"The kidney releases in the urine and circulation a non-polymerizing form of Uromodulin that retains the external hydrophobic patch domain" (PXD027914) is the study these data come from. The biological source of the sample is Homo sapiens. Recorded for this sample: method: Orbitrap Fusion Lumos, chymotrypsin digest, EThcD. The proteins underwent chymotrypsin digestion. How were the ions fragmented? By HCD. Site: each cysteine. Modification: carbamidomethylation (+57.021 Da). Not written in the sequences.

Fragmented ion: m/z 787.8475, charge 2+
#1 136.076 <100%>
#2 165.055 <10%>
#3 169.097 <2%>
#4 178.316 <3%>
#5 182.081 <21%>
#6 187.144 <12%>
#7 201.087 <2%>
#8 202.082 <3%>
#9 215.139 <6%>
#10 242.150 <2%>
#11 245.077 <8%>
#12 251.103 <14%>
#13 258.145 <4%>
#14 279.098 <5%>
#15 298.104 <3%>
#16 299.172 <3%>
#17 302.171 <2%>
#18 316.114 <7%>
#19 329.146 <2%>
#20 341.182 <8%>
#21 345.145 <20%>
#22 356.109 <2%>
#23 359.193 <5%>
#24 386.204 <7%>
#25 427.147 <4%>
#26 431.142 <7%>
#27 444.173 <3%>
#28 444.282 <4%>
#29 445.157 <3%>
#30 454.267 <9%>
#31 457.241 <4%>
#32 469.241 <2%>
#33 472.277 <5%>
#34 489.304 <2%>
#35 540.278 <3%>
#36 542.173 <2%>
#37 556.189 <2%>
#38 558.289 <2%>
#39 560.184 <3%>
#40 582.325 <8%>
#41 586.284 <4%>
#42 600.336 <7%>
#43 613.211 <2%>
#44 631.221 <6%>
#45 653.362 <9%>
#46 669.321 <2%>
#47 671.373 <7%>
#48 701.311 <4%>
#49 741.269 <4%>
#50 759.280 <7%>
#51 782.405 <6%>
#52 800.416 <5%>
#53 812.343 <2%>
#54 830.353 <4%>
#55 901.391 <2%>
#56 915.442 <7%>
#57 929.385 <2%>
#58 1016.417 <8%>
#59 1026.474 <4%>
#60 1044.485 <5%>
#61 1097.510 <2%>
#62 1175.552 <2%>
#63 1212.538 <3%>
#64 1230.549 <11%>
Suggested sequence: TISGLQAEDEADYY (very strong)
PTMs: none; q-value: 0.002; Residues whose order the peaks leave open: T1-I2, A11-D12
Fragment matches:
#1 136.076 <100%> = imm Y
#2 165.055 <10%> = n/a
#3 169.097 <2%> = n/a
#4 178.316 <3%> = n/a
#5 182.081 <21%> = y1
#6 187.144 <12%> = a2
#7 201.087 <2%> = int AE
#8 202.082 <3%> = n/a
#9 215.139 <6%> = b2
#10 242.150 <2%> = int LQ
#11 245.077 <8%> = int ED
#12 251.103 <14%> = int DY-CO
#13 258.145 <4%> = int ISG
#14 279.098 <5%> = int DY
#15 298.104 <3%> = int AED-H2O
#16 299.172 <3%> = int GLQ
#17 302.171 <2%> = b3
#18 316.114 <7%> = int AED
#19 329.146 <2%> = int QAE
#20 341.182 <8%> = b4-H2O
#21 345.145 <20%> = y2
#22 356.109 <2%> = n/a
#23 359.193 <5%> = b4
#24 386.204 <7%> = int SGLQ
#25 427.147 <4%> = n/a
#26 431.142 <7%> = int DEAD
#27 444.173 <3%> = int QAED
#28 444.282 <4%> = a5
#29 445.157 <3%> = int AEDE
#30 454.267 <9%> = b5-H2O
#31 457.241 <4%> = n/a
#32 469.241 <2%> = n/a
#33 472.277 <5%> = b5
#34 489.304 <2%> = n/a
#35 540.278 <3%> = n/a
#36 542.173 <2%> = n/a
#37 556.189 <2%> = n/a
#38 558.289 <2%> = n/a
#39 560.184 <3%> = n/a
#40 582.325 <8%> = b6-H2O
#41 586.284 <4%> = n/a
#42 600.336 <7%> = b6
#43 613.211 <2%> = n/a
#44 631.221 <6%> = n/a
#45 653.362 <9%> = b7-H2O
#46 669.321 <2%> = n/a
#47 671.373 <7%> = b7
#48 701.311 <4%> = n/a
#49 741.269 <4%> = n/a
#50 759.280 <7%> = n/a
#51 782.405 <6%> = b8-H2O
#52 800.416 <5%> = b8
#53 812.343 <2%> = n/a
#54 830.353 <4%> = n/a
#55 901.391 <2%> = n/a
#56 915.442 <7%> = b9
#57 929.385 <2%> = n/a
#58 1016.417 <8%> = n/a
#59 1026.474 <4%> = b10-H2O
#60 1044.485 <5%> = b10
#61 1097.510 <2%> = b11-H2O
#62 1175.552 <2%> = n/a
#63 1212.538 <3%> = b12-H2O
#64 1230.549 <11%> = b12